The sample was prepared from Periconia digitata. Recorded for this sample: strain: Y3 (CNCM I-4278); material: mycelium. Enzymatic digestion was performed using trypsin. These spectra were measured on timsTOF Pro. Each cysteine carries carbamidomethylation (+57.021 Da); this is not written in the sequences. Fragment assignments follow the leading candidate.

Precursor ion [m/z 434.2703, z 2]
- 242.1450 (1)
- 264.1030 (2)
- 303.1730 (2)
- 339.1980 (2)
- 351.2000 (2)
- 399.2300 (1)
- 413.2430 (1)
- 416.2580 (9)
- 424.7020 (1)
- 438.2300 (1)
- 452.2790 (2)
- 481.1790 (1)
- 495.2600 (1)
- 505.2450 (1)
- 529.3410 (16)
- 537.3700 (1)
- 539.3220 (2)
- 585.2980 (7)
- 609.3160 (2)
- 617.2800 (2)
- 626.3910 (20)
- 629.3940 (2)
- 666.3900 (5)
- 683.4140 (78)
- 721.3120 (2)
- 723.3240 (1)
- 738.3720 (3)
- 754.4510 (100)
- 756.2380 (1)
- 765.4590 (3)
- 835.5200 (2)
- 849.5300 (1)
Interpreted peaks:
y2 +QR: 303.1730
y3 +I: 416.2580
y4 +I: 529.3410
y5 +P: 626.3910
y6 +G: 683.4140
y7 +A: 754.4510
b3 +IAG: 242.1450
b4 +P: 339.1980
b5 +I: 452.2790
y3-NH3: 399.2300
y6-NH3: 666.3900
Sequence: IAGPIIQR
Est. probability: 99%
Modified residues: none
Precursor mass error: -8.9 ppm
Intensity explained: 85%
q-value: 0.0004
Protein's organism: Periconia digitata
Specificity: one end was not made by the enzyme